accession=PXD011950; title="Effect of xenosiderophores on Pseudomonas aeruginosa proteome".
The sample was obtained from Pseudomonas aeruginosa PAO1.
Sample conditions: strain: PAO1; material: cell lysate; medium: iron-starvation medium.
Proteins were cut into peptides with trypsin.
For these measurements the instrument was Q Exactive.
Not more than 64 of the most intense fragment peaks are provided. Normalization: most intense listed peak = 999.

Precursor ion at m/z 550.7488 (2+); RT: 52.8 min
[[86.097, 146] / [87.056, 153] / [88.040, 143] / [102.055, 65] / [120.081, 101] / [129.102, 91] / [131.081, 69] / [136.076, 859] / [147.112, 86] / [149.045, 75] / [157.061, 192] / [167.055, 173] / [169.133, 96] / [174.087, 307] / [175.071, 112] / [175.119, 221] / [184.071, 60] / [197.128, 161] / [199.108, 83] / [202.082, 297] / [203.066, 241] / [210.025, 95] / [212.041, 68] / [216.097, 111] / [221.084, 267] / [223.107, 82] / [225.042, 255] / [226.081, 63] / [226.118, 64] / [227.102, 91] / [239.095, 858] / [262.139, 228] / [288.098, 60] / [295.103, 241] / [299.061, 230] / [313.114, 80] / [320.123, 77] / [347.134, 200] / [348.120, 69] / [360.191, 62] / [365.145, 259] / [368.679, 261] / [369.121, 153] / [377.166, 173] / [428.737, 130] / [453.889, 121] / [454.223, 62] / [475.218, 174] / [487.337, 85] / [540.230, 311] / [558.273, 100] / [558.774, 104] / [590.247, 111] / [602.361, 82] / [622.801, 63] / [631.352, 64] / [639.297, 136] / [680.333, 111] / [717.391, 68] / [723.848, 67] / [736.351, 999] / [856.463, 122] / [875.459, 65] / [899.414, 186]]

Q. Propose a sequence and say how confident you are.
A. NSYPVYDDK
How sure: 99%
Runners-up: none in contention

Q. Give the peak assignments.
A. y1 (147.11), y2 (262.14), y3 (377.17), y4 (540.23), y5 (639.30), y6 (736.35), y6^2 (368.68), y7 (899.41), b2 (202.08), b3 (365.15), y1-H2O (129.10), b2-H2O (184.07), b3-H2O (347.13), b3-NH3 (348.12), a1 (87.06), a2 (174.09), internal-PV-CO (169.13), internal-PV (197.13), internal-YPV (360.19), internal-PVYD (475.22), internal-PVYDD (590.25), immonium D (88.04), immonium Y (136.08)
Likely interfering peptide: SDSPEQESADDALKR (3+), giving y1 (175.12), b2 (203.07), y4 (487.34), y5 (602.36), y6 (717.39), y8 (875.46)